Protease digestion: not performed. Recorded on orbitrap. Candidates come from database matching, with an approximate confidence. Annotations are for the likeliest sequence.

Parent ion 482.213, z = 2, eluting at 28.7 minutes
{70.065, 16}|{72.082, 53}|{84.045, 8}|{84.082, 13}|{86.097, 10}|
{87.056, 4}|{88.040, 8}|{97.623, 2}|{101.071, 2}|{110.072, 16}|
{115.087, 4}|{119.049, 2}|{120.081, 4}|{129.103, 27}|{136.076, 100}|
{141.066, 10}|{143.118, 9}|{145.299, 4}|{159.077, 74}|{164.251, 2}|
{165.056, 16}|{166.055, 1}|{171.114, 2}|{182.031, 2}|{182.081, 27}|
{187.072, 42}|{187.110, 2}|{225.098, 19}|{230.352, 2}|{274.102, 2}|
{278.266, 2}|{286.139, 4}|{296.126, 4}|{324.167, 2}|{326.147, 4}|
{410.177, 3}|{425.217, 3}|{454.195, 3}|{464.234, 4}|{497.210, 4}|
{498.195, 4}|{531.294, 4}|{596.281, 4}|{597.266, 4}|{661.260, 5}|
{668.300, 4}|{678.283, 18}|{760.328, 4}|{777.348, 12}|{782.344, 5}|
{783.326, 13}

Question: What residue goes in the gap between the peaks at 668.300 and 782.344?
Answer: A gap of 114.044 fits asparagine (N), residue mass 114.043.

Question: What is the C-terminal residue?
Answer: Y (tyrosine).

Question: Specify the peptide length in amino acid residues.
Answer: 9 residues long.

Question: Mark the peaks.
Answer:
mz,ion
182.081,y1
296.126,y2
454.195,y4
678.283,y6
777.348,y7
187.072,b2
286.139,b3
668.300,b7
782.344,b8
661.260,y6-NH3
760.328,y7-NH3
88.040,a1
159.077,a2
143.118,int(AV-CO)
171.114,int(AV)
187.110,int(VS)
225.098,int(SH)
324.167,int(VSH)
326.147,int(SHT)
410.177,int(HTGN)
425.217,int(VSHT)
72.082,imm V
87.056,imm N
110.072,imm H
136.076,imm Y

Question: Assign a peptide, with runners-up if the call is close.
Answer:
#1 DAVSHTGNY (99%)